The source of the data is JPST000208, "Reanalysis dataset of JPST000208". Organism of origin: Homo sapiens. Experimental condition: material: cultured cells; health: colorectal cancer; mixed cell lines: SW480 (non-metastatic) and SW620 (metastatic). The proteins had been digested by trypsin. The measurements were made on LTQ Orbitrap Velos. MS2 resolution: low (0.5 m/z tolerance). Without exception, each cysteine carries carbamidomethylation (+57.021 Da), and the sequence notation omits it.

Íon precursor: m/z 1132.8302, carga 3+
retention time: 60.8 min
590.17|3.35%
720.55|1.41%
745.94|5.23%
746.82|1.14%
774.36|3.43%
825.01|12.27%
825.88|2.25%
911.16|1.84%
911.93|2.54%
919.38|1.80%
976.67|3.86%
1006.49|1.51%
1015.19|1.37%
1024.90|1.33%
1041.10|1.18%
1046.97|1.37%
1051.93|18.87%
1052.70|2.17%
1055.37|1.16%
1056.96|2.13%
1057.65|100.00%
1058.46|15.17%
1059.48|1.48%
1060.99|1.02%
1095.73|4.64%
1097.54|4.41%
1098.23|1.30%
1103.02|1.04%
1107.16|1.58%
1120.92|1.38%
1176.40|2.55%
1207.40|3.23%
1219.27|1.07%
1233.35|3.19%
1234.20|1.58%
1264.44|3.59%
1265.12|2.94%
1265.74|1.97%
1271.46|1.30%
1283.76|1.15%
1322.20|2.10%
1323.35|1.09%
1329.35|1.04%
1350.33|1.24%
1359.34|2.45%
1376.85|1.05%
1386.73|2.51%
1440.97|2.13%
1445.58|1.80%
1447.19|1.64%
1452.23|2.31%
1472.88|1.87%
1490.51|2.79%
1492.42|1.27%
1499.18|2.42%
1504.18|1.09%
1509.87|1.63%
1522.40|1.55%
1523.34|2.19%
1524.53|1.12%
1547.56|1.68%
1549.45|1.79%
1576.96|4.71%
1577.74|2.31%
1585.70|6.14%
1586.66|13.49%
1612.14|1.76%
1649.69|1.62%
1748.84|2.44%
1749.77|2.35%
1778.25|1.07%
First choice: ILPGNMKDNFWEMGDTGPCGPCSEIHYDR
Est. probability: 0.99
Elemental formula: C145H214N40O47S4
Calculated mass: 3395.4468 Da
Error: +6.5 ppm
Explained intensity: 58%
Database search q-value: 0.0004
Protein's organism: Homo sapiens
Precursor neutral mass: 3395.469 Da
Stretches of unproven order: P3-K7, F10-D15, P18-C19, P21-I25, H26-R29
Explained peaks:
y4+: 590.17
y9+: 1176.40
y10+: 1233.35
y12+: 1490.51
y12++: 745.94
y13++: 774.36
y14++: 825.01
y20++: 1207.40
y21++: 1264.44
y22++: 1322.20
y27++: 1585.70
y27+++: 1057.65
b15+: 1748.84
y27-NH3+++ or y27-H2O+++: 1051.93
y10+ 13C: 1234.20
b15+ 13C: 1749.77